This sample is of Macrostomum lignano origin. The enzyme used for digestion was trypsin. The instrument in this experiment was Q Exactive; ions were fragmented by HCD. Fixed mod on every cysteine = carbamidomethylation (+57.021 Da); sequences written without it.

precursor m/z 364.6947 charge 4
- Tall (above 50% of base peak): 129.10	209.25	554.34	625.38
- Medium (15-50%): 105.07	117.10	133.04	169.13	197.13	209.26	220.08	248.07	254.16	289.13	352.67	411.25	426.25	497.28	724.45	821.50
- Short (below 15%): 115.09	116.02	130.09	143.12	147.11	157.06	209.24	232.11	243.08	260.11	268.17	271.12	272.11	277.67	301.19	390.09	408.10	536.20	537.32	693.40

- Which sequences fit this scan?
  VCSCKPVAPRPGK (very strong)

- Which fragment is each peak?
  554.34 (y5); 129.10 (y1-H2O); 625.38 (y6); 133.04 (imm C(cam)); 821.50 (y8); 724.45 (y7); 411.25 (y8^2); 277.67 (y5^2); 408.10 (CSC internal); 260.11 (b2); 537.32 (y5-NH3); 268.17 (PVA internal); 301.19 (y3); 390.09 (CSC-H2O internal); 130.09 (y1-NH3); 147.11 (y1); 536.20 (CSCK internal); 232.11 (a2)

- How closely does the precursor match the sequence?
  The calculated value is m/z 364.6944, and the resulting error is +0.7 ppm.

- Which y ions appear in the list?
  y1, y3, y5, y6, y7 and y8.